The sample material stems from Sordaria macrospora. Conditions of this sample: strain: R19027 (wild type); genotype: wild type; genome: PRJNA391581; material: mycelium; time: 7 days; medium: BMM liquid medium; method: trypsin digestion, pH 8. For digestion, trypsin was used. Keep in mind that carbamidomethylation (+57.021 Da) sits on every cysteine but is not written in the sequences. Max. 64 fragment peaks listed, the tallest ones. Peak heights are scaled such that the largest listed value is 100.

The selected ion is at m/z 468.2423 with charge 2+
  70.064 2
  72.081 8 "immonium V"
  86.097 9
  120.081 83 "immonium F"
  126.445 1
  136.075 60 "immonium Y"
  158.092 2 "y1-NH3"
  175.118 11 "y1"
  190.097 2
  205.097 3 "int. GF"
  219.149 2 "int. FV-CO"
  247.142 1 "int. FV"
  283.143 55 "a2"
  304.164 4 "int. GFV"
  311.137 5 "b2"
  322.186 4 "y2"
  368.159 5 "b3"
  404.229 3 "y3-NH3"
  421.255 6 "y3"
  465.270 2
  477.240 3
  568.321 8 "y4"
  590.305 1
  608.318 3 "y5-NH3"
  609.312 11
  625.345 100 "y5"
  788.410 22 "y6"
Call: FYGFVFR, very strong
Chemical formula: C49H62N10O9
Calculated mass: 934.4701 Da
Precursor mass error: -0.1 ppm
Explained intensity: 93%
From protein: Polysaccharide lyase (SMACR_09293, A0A8S9A3G3)
Taxon: Sordaria macrospora
Precursor neutral mass: 934.470 Da
Order taken from the database: none